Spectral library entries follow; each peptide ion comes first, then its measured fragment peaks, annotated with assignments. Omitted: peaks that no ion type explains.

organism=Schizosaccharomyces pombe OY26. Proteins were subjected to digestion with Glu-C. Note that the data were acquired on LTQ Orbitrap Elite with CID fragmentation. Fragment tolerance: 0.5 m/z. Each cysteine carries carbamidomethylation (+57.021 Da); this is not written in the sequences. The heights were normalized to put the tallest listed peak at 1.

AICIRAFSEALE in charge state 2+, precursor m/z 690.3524
261.1 (0.10) = y2
524.8 (0.44) = b9 2+
530.4 (0.06) = y5-H2O
548.3 (0.12) = y5
560.3 (1.00) = b10 2+
614.4 (0.18) = b5
616.9 (0.38) = b11 2+
657.4 (0.05) = a6
832.5 (0.46) = b7
919.5 (0.16) = b8
920.6 (0.04) = b8 isotope
1048.6 (0.31) = b9
1049.5 (0.08) = b9 isotope
1119.6 (0.71) = b10
1120.6 (0.13) = b10 isotope
1232.7 (0.10) = b11
1233.8 (0.05) = b11 isotope
Confidence in the match: secure